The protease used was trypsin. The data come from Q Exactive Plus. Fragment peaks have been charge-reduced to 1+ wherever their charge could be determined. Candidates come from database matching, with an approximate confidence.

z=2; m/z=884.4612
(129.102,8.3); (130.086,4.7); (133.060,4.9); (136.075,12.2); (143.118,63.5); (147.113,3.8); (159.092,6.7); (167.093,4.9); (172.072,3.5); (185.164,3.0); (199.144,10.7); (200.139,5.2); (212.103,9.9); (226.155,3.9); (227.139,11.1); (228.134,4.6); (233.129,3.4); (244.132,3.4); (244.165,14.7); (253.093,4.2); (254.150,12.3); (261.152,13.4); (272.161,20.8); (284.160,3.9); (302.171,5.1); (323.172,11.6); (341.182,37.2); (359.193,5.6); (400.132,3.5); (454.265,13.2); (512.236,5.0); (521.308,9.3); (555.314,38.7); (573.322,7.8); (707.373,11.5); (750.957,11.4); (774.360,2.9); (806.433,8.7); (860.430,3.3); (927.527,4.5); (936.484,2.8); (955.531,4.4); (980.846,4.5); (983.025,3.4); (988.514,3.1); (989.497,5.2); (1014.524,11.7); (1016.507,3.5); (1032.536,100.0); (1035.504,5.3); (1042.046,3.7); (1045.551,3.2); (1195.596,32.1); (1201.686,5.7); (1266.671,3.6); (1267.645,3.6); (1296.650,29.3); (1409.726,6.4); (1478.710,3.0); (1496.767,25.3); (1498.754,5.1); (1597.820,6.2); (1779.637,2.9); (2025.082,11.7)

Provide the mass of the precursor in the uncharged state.
1766.908 Da, where the mass equals 2 times (m/z − 1.00728).

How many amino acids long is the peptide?
Residue count: 15.

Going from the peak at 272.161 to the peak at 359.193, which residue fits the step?
Subtraction gives 87.032, which matches the residue mass of serine (S) (87.032).

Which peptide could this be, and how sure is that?
[+57.0215]-ITSLTYPEVGEFLNK (high, 90%)

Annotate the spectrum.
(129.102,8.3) [y1-H2O]; (130.086,4.7) [y1-NH3]; (133.060,4.9) [?]; (136.075,12.2) [imm(Y)]; (143.118,63.5) [a1]; (147.113,3.8) [y1]; (159.092,6.7) [?]; (167.093,4.9) [?]; (172.072,3.5) [?]; (185.164,3.0) [?]; (199.144,10.7) [?]; (200.139,5.2) [internal LN-CO]; (212.103,9.9) [?]; (226.155,3.9) [?]; (227.139,11.1) [?]; (228.134,4.6) [internal LN]; (233.129,3.4) [?]; (244.132,3.4) [y2-NH3]; (244.165,14.7) [a2]; (253.093,4.2) [?]; (254.150,12.3) [b2-H2O]; (261.152,13.4) [y2]; (272.161,20.8) [b2]; (284.160,3.9) [internal TSL-H2O]; (302.171,5.1) [internal TSL]; (323.172,11.6) [?]; (341.182,37.2) [b3-H2O]; (359.193,5.6) [b3]; (400.132,3.5) [?]; (454.265,13.2) [b4-H2O]; (512.236,5.0) [internal PEVGE]; (521.308,9.3) [y4]; (555.314,38.7) [b5-H2O]; (573.322,7.8) [b5]; (707.373,11.5) [y6]; (750.957,11.4) [?]; (774.360,2.9) [?]; (806.433,8.7) [y7]; (860.430,3.3) [?]; (927.527,4.5) [?]; (936.484,2.8) [?]; (955.531,4.4) [?]; (980.846,4.5) [?]; (983.025,3.4) [?]; (988.514,3.1) [?]; (989.497,5.2) [?]; (1014.524,11.7) [y9-H2O]; (1016.507,3.5) [?]; (1032.536,100.0) [y9]; (1035.504,5.3) [?]; (1042.046,3.7) [?]; (1045.551,3.2) [?]; (1195.596,32.1) [y10]; (1201.686,5.7) [?]; (1266.671,3.6) [?]; (1267.645,3.6) [?]; (1296.650,29.3) [y11]; (1409.726,6.4) [y12]; (1478.710,3.0) [?]; (1496.767,25.3) [y13]; (1498.754,5.1) [?]; (1597.820,6.2) [y14]; (1779.637,2.9) [?]; (2025.082,11.7) [?]

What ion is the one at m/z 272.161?
The peak at m/z 272.161 is assigned to b2, which represents the first 2 residues (IT), charge 1+.